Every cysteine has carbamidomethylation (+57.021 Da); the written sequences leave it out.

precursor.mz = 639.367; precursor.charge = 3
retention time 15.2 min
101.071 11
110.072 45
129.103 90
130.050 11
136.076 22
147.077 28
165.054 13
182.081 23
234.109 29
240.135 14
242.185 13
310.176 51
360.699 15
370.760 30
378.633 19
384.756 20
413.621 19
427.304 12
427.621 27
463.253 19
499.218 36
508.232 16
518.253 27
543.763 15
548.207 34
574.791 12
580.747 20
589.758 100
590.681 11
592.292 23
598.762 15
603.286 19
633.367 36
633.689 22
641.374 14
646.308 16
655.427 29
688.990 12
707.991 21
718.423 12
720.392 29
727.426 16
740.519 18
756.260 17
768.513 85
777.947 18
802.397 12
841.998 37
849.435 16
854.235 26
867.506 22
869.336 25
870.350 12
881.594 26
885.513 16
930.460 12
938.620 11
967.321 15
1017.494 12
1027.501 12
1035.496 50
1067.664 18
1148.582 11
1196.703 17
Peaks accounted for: 147.077 (y1+ +Q); 234.109 (y2+ +S); 463.253 (y4+ +TK); 592.292 (y5+ +E); 720.392 (y6+ +K); 360.699 (y6++); 849.435 (y7+ +E); 1035.496 (y9+ +GE); 518.253 (y9++); 1148.582 (y10+ +I); 574.791 (y10++); 655.427 (b6+); 768.513 (b7+ +L); 384.756 (b7++); 881.594 (b8+ +I); 938.620 (b9+ +G); 1067.664 (b10+ +E); 1196.703 (b11+ +E); 727.426 (b13++ +KE); 777.947 (b14++ +T); 841.998 (b15++ +K); 885.513 (b16++ +S); 130.050 (y1-NH3+); 1017.494 (y9-H2O+); 718.423 (b13-H2O++); 740.519 (a7+); 633.367 (p-H2O+++); 633.689 (p-NH3+++); 101.071 (imm. Q)
Peptide matches:
#1 KRLVSALIGEEKETKSQ - 99%
Modified residues: none | Chemical formula: C82H146N24O28 | Matched intensity: 44% | Source protein: A-kinase anchor protein 4 (AKAP4, Q5JQC9) | Organism: Homo sapiens | Precursor neutral mass: 1915.079 Da | Specificity: one end was not made by the enzyme

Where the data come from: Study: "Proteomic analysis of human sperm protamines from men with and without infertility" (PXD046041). The material is from Homo sapiens. The protease used was chymotrypsin. MS instrument: Orbitrap Fusion Lumos.